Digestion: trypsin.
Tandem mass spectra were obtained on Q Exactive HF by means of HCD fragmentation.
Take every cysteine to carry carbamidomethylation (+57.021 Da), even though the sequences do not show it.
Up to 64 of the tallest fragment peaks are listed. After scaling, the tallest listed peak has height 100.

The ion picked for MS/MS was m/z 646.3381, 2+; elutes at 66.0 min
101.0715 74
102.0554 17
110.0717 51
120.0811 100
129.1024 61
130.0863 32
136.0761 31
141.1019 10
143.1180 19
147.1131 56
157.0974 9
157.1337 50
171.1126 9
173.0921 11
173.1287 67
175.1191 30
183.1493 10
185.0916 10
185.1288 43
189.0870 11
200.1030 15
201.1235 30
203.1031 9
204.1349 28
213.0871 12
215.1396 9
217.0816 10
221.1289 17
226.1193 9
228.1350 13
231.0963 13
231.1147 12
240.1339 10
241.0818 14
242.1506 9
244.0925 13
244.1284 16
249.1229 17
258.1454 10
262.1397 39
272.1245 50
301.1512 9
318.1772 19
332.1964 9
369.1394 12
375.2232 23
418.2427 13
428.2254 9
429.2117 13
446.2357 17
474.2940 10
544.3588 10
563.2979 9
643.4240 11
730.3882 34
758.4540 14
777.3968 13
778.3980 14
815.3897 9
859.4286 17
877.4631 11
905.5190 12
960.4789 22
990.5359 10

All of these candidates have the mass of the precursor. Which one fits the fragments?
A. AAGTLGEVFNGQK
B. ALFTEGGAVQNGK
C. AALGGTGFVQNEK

ALFTEGGAVQNGK, choice B. Matched b and y ions per candidate: 6 for A, 9 for B and 1 for C.

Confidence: 99%
Fragment assignments: y1 +K 147.11 | y2 +G 204.13 | y3 +N 318.18 | y4 +Q 446.24 | y8 730.39 | y9 +E 859.43 | y10 +T 960.48 | b2 +AL 185.13 | b3 +F 332.20 | y1-H2O 129.10 | y1-NH3 130.09 | y3-NH3 301.15 | y4-H2O 428.23 | y4-NH3 429.21 | a2 157.13 | GAV internal 228.14 | EGG internal 244.09 | imm. Q 101.07 | imm. E 102.06 | imm. F 120.08